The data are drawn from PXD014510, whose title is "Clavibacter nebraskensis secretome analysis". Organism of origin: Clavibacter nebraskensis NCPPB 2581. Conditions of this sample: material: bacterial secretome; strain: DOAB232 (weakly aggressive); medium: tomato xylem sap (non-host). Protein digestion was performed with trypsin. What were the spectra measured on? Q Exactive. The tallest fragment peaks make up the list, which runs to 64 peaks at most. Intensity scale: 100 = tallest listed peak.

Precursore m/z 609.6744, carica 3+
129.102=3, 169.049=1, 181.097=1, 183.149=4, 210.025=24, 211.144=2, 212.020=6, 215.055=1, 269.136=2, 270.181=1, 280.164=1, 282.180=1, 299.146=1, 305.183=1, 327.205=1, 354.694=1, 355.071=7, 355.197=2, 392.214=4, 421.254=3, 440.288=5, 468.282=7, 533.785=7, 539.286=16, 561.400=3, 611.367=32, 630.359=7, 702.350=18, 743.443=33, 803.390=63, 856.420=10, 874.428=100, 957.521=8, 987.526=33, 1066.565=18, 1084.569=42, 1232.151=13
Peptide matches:
- FKPTVGLPLATYFSGTK | 99%
Modifications: none; Formula: C88H135N19O23; Calculated monoisotopic mass: 1825.9978 Da; Matched intensity: 77%; Bond coverage: 9 of 16; Source protein: Glycerol kinase (glpK, A0AAI8ZIS0); Protein positions: 124-140; Species: Clavibacter nebraskensis; Measured neutral mass: 1826.001 Da; Residues whose order the peaks leave open: F1-G6, G15-K17
Peaks accounted for: 129.10 y1-H2O, 183.15 int LP-CO, 211.14 int LP, 270.18 int VGL, 282.18 int PLA, 305.18 y3, 327.21 int KPT, 355.20 int PTVG, 392.21 y4, 468.28 b9-H2O++, 533.79 y10-H2O++, 539.29 y5, 630.36 b6, 702.35 y6, 743.44 b7, 803.39 y7, 856.42 y8-H2O, 874.43 y8, 987.53 y9, 1066.57 y10-H2O, 1084.57 y10